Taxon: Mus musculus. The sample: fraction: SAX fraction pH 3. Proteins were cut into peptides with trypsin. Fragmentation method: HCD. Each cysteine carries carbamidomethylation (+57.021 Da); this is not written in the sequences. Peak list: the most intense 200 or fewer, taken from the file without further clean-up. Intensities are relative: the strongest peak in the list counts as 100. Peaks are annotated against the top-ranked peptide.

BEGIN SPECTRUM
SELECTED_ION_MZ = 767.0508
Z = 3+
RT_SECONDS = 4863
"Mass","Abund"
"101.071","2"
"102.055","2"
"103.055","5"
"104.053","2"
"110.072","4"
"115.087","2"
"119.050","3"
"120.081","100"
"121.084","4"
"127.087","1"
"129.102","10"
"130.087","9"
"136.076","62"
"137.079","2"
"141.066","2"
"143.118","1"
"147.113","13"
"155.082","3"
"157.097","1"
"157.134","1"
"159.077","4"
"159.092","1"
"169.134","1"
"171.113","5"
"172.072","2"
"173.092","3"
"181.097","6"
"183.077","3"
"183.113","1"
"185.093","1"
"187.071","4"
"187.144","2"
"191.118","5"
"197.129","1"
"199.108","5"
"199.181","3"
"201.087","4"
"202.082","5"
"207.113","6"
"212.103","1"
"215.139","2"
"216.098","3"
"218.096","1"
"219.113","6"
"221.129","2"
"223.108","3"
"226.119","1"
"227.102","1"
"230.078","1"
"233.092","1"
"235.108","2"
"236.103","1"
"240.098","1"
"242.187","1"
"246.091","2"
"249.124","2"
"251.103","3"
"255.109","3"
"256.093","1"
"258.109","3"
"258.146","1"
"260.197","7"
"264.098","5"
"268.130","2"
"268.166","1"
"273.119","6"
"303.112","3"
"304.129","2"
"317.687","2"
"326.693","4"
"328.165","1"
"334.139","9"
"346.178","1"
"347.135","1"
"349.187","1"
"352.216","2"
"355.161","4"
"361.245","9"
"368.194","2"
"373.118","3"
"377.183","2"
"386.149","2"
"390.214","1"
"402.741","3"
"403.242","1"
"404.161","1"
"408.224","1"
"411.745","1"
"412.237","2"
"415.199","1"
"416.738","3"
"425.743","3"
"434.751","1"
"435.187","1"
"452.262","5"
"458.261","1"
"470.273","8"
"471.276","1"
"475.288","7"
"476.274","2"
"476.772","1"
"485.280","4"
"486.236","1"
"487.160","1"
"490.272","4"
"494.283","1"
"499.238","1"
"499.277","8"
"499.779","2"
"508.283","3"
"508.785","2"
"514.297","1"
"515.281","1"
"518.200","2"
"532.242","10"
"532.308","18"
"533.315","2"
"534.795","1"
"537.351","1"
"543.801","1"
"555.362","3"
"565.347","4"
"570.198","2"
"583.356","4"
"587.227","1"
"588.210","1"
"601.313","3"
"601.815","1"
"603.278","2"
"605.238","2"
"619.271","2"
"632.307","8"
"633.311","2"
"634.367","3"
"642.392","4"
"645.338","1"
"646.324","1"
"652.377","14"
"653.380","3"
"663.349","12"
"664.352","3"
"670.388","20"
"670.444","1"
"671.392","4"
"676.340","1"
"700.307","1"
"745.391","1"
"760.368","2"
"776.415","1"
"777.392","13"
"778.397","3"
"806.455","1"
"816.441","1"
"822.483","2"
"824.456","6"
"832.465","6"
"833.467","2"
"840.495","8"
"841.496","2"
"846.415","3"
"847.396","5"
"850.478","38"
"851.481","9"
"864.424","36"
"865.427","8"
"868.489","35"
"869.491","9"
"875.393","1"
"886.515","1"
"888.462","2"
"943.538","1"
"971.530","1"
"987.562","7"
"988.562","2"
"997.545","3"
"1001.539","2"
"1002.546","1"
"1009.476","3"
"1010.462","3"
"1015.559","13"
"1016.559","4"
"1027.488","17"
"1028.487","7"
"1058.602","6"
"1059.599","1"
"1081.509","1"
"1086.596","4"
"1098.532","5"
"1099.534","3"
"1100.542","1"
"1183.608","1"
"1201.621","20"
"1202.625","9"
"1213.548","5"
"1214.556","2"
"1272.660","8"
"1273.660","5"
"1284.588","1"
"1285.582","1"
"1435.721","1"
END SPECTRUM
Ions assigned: y1 +K at 147.113, y2 +L at 260.197, y3 +T at 361.245, y4 +N at 475.288, y5 +G at 532.308, y6 +M at 663.349, y7 +N at 777.392, y8 +S at 864.424, y9 +Y at 1027.488, y10 +A at 1098.532, y11 +D at 1213.548, y12 +A at 1284.588, b2 +EA at 201.087, b4 +IR at 470.273, b5 +I at 583.356, b6 +S at 670.388, b8 +PT at 868.489, b8^2 at 434.751, b9 +F at 1015.559, b9^2 at 508.283, b10 +A at 1086.596, b10^2 at 543.801, b11 +D at 1201.621, b11^2 at 601.313, b12 +A at 1272.660, b13 +Y at 1435.721, y1-H2O at 129.102, y1-NH3 at 130.087, y2-H2O at 242.187, y4-NH3 at 458.261, y5-H2O at 514.297, y5-NH3 at 515.281, y5-NH3^2 at 258.146, y6-H2O at 645.338, y6-NH3 at 646.324, y7-NH3 at 760.368, y8-H2O at 846.415, y8-NH3 at 847.396, y9-H2O at 1009.476, y9-NH3 at 1010.462, b2-H2O at 183.077, b4-H2O at 452.262, b5-H2O at 565.347, b6-H2O at 652.377, b6-H2O^2 at 326.693, b8-H2O at 850.478, b8-H2O^2 at 425.743, b9-H2O at 997.545, b9-H2O^2 at 499.277, b10-H2O^2 at 534.795, b11-H2O at 1183.608, a1 at 102.055, a2 at 173.092, a5 at 555.362, a6 at 642.392, a8 at 840.495, a9 at 987.562, a10 at 1058.602, SP-CO internal at 157.097, AD-CO internal at 159.077, PT-CO internal at 171.113, GN internal at 172.072, PT-H2O internal at 181.097, SP internal at 185.093, AD internal at 187.071, TL-CO internal at 187.144, FA-CO internal at 191.118, TL-H2O internal at 197.129, PT internal at 199.108, SN internal at 202.082, AY-CO internal at 207.113, TL internal at 215.139, NT internal at 216.098, NM-CO internal at 218.096, FA internal at 219.113, TF-CO internal at 221.129, YS-CO internal at 223.108, YS-H2O internal at 233.092, AY internal at 235.108, NM internal at 246.091, TF internal at 249.124, YS internal at 251.103, GNT-H2O internal at 255.109, ADA internal at 258.109, GNT internal at 273.119, NMG internal at 303.112, PTF-H2O internal at 328.165, FAD internal at 334.139, PTF internal at 346.178, MGNT internal at 404.161, TFAD internal at 435.187, PTFAD internal at 532.242, PTFADA internal at 603.278, imm M at 104.053, imm F at 120.081, imm Y at 136.076, imm F+i at 121.084, imm Y+i at 137.079, b4+i at 471.276, b9-H2O^2+i at 499.779, b9^2+i at 508.785, y5+i at 533.315, b11^2+i at 601.815, b6-H2O+i at 653.380, y6+i at 664.352, b6+i at 671.392, y7+i at 778.397, a8+i at 841.496, b8-H2O+i at 851.481, y8+i at 865.427, b8+i at 869.491, a9+i at 988.562, b9+i at 1016.559, y9+i at 1028.487, a10+i at 1059.599, y10+i at 1099.534, y10+2i at 1100.542, b11+i at 1202.625, y11+i at 1214.556, b12+i at 1273.660, y12+i at 1285.582
Peptide: EAIRISPTFADAYSNMGNTLK, probability 99%
Mods: none; Formula: C100H159N27O33S; Calculated mass: 2298.1314 Da; Precursor error: -0.4 ppm; Share of listed intensity explained: 84%; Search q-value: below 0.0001; Neutral mass: 2298.131 Da